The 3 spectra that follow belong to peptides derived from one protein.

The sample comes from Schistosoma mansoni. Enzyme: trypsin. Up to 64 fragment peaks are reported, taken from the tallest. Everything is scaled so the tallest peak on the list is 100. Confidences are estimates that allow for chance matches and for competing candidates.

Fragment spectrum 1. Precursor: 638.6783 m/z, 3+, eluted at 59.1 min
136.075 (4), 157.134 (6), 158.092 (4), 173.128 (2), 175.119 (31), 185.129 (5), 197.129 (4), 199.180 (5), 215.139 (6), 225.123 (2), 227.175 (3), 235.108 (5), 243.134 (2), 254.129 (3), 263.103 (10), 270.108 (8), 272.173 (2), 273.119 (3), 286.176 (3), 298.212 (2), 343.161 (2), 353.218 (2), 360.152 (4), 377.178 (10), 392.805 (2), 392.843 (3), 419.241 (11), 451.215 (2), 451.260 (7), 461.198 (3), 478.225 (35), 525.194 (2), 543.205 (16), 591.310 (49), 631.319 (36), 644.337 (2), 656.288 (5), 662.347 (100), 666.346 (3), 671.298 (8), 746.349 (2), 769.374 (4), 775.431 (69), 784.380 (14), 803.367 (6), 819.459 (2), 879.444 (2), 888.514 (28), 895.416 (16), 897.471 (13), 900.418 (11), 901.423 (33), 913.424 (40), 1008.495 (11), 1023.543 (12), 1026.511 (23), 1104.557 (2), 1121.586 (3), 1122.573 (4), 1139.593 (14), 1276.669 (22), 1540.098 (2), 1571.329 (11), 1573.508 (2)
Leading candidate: EIKPSENDLLIAITSDR (99%)
Assignments: y1+ = 175.119, y3+ = 377.178, y4+ = 478.225, y5+ = 591.310, y6+ = 662.347, y7+ = 775.431, y8+ = 888.514, b2+ = 243.134, b8+ = 913.424, b9+ = 1026.511, b10+ = 1139.593, y1-NH3+ = 158.092, y2-NH3+ = 273.119, y3-NH3+ = 360.152, y4-NH3+ = 461.198, y6-H2O+ = 644.337, b2-H2O+ = 225.123, b3-H2O+ = 353.218, b6-H2O+ = 666.346, b8-H2O+ = 895.416, b9-H2O+ = 1008.495, b10-H2O+ = 1121.586, b10-NH3+ = 1122.573, a2+ = 215.139, int(IA-CO) = 157.134, int(IA) = 185.129, int(LL-CO) = 199.180, int(LL) = 227.175, int(AIT) = 286.176, int(LIA) = 298.212, int(NDL) = 343.161, int(PSEND) = 543.205, int(PSENDL) = 656.288
Likely also present: FDIPGDPDFPR, charge 2, m/z 638.30; its peaks: b2+ = 263.103, y2+ = 272.173, y3+ = 419.241, y5+ = 631.319, y6+ = 746.349, y7+ = 803.367, y8+ = 900.418

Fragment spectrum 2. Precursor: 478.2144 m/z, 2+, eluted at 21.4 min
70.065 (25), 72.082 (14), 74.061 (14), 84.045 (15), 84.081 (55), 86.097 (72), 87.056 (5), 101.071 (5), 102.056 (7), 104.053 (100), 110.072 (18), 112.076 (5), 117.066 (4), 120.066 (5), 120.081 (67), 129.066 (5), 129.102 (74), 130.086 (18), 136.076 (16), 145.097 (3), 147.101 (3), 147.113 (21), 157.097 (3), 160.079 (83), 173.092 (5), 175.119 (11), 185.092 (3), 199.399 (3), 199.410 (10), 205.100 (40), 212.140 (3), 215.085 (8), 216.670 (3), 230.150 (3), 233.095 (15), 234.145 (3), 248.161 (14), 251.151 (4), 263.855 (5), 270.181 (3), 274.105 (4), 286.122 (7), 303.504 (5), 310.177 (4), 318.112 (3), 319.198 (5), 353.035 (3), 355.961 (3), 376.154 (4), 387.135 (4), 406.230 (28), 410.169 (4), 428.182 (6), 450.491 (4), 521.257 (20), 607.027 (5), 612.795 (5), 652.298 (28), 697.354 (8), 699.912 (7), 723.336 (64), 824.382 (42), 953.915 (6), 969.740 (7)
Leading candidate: MTAMDSATK (99%)
Assignments: y1+ = 147.113, y2+ = 248.161, y3+ = 319.198, y4+ = 406.230, y5+ = 521.257, y6+ = 652.298, y7+ = 723.336, y8+ = 824.382, b2+ = 233.095, y1-H2O+ = 129.102, y1-NH3+ = 130.086, y2-H2O+ = 230.150, b2-H2O+ = 215.085, b3-H2O+ = 286.122, a2+ = 205.100, int(DSA) = 274.105, int(AMD) = 318.112, imm. T = 74.061, imm. K-NH3 = 84.081, imm. M = 104.053

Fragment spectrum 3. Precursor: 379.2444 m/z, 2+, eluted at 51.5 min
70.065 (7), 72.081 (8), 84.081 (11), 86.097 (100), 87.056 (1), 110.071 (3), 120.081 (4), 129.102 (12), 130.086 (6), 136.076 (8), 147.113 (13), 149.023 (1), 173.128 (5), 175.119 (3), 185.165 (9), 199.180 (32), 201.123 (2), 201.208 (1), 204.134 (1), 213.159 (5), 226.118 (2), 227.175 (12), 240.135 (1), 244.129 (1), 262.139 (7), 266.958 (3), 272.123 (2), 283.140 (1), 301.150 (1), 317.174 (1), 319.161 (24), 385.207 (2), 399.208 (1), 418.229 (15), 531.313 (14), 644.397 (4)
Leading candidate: LLLVGDK (99%)
Assignments: y1+ = 147.113, y2+ = 262.139, y3+ = 319.161, y4+ = 418.229, y5+ = 531.313, y6+ = 644.397, b2+ = 227.175, y1-H2O+ = 129.102, y1-NH3+ = 130.086, y2-H2O+ = 244.129, y3-H2O+ = 301.150, a2+ = 199.180, int(LV-CO) = 185.165, int(LV) = 213.159, int(VGD) = 272.123, int(LVGD) = 385.207, imm. V = 72.081, imm. K-NH3 = 84.081, imm. L/I = 86.097

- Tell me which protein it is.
  F-ATPase gamma subunit (G4LVB6).

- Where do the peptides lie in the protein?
  EIKPSENDLLIAITSDR (79-95), LLLVGDK (125-131), MTAMDSATK (249-257).

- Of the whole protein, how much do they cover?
  Of the 292 residues in the protein, the peptides cover 33, or 11%.